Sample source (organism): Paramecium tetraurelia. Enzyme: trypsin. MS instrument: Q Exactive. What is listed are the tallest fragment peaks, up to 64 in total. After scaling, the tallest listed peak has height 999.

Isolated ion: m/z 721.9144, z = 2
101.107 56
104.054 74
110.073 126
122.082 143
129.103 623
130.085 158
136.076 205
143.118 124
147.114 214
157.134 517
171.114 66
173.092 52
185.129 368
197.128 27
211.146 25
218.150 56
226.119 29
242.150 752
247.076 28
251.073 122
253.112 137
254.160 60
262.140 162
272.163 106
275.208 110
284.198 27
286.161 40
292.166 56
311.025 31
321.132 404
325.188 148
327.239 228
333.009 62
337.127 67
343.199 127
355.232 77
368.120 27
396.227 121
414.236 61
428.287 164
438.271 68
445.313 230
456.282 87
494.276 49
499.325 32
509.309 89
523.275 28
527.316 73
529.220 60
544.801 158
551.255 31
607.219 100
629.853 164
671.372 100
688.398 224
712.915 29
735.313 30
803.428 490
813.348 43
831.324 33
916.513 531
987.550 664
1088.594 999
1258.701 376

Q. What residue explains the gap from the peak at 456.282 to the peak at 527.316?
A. The separation is 71.034, consistent with alanine (A) at residue mass 71.037.

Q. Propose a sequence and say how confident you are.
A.
  ALGLTAIDQDGLKK: 99%

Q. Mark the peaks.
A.
- y10, 1088.594
- b3, 242.150
- y9, 987.550
- y1-H2O, 129.103
- y8, 916.513
- a2, 157.134
- y7, 803.428
- y12, 1258.701
- b2, 185.129
- y4, 445.313
- a4, 327.239
- y6, 688.398
- y1, 147.114
- y12^2, 629.853
- y4-NH3, 428.287
- y10^2, 544.801
- y1-NH3, 130.085
- int GLTA, 343.199
- int LG-CO, 143.118
- y2, 275.208
- int GLT, 272.163
- y6-NH3, 671.372
- b6-H2O, 509.309
- b5, 456.282
- b4, 355.232
- b6, 527.316
- b5-H2O, 438.271
- int LG, 171.114
- int DGLK, 414.236
- imm. K, 101.107
- int TA, 173.092
- y9^2, 494.276
- a6, 499.325
- p-H2O^2, 712.915
- int LGL, 284.198

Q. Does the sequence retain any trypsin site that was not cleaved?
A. Missed after K13; count 1.

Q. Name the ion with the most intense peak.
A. The annotation at m/z 1088.594 is y10, which stands for the last 10 residues (TAIDQDGLKK), charge 1+.

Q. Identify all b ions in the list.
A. b2, b3, b4, b5 and b6.